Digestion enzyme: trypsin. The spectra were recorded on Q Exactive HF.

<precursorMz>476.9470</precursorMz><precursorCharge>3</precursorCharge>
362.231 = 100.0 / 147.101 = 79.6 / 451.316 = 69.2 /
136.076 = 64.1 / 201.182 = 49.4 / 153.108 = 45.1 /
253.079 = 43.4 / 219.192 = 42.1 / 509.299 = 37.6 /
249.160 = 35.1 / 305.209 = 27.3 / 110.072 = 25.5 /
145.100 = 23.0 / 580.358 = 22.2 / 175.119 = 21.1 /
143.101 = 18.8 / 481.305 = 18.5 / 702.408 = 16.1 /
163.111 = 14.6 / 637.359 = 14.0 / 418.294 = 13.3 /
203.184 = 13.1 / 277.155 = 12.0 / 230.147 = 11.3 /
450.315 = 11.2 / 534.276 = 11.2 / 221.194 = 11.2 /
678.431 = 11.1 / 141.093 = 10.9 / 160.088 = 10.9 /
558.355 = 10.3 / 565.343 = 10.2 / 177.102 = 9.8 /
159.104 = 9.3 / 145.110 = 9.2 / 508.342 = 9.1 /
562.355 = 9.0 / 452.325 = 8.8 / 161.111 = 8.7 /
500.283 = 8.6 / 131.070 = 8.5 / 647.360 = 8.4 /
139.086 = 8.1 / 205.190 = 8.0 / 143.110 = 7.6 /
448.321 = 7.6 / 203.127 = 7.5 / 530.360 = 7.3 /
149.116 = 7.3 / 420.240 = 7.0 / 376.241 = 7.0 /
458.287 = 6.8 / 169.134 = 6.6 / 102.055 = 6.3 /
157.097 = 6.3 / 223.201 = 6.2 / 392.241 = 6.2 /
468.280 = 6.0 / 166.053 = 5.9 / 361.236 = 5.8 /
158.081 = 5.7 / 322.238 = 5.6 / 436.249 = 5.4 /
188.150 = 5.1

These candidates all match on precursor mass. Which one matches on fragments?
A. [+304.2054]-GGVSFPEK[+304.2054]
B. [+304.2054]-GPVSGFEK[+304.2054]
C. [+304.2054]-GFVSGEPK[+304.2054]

B
In terms of matched b and y ions, the counts are 3 for A, 6 for B and 3 for C.

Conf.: 98%
Explained peaks:
m/z 102.055: E immonium
m/z 305.209: tag ion
m/z 362.231: b1
m/z 436.249: y5++
m/z 451.316: y1
m/z 530.360: a3
m/z 558.355: b3
m/z 562.355: y2-H2O
m/z 580.358: y2
m/z 702.408: b5